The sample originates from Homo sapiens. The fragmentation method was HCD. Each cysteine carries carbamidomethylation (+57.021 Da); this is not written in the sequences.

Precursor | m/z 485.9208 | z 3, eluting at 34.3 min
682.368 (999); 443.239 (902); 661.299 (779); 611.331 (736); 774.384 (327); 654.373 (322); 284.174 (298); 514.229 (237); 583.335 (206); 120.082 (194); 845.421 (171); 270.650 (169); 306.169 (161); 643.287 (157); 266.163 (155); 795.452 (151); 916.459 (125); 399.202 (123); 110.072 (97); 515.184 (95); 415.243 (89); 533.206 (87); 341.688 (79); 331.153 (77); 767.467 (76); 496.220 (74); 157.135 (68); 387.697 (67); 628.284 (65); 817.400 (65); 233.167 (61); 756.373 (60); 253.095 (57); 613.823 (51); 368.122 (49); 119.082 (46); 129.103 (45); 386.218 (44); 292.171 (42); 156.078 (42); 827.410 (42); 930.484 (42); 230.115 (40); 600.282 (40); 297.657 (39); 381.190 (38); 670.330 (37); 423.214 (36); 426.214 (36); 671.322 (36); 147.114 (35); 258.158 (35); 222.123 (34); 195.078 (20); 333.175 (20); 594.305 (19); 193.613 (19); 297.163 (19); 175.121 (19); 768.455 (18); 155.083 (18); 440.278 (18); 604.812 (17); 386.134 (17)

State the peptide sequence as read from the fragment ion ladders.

The precursor has m/z 485.9208 and charge 3+, which gives a neutral mass of 1454.741 Da.

y series read C-terminus first; origin at water plus a proton (19.018):
y1 147.114: +128.096 = K
y2 284.174: +137.060 = H
y3 399.202: +115.028 = D
y4 514.229: +115.027 = D
y5 661.299: +147.070 = F
y6 774.384: +113.085 = L/I
y7 845.421: +71.037 = A
y8 916.459: +71.038 = A
Going from the last y ion to the whole peptide (MH+): 539.29 = a gap, left open

Reading from the N-terminal end, the b series starts at a proton (1.007):
b2 258.158: +257.151 = a gap (could be E + K, or R + T, in either order)
b3 386.218: +128.060 = Q
b4 443.239: +57.021 = G
b6 611.331: +168.092 = a gap (could be A + P, in either order)
b7 682.368: +71.037 = A
b8 795.452: +113.084 = L/I

Joining the ladders at b 443.239 and y 916.459: 97.06 = P

From these steps alone: [257.151]QGPAALFDDHK. Each L may be isoleucine.

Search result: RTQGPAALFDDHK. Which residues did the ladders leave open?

257.151: RT, 257.149 by calculation
Calculated mass 1454.727 Da; observed 1454.741 Da.

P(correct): 0.99
Fragment assignments: 110.07 -> H immonium, 120.08 -> F immonium, 129.10 -> y1-H2O, 147.11 -> y1, 155.08 -> internal GP, 193.61 -> b3²⁺, 222.12 -> b4²⁺, 230.12 -> internal TQ, 253.10 -> internal DH, 258.16 -> b2, 266.16 -> y2-H2O, 270.65 -> b5²⁺, 284.17 -> y2, 297.16 -> b6-H2O²⁺, 297.66 -> b6-NH3²⁺, 306.17 -> b6²⁺, 331.15 -> y5²⁺, 333.18 -> b7-NH3²⁺, 341.69 -> b7²⁺, 368.12 -> internal DDH, 381.19 -> y3-H2O, 386.22 -> b3, 387.70 -> y6²⁺, 399.20 -> y3, 415.24 -> a4, 423.21 -> y7²⁺, 426.21 -> b4-NH3, 443.24 -> b4, 496.22 -> y4-H2O, 514.23 -> y4, 583.34 -> a6, 594.31 -> b6-NH3, 611.33 -> b6, 643.29 -> y5-H2O, 654.37 -> a7, 661.30 -> y5, 682.37 -> b7, 756.37 -> y6-H2O, 774.38 -> y6, 795.45 -> b8, 827.41 -> y7-H2O, 845.42 -> y7, 916.46 -> y8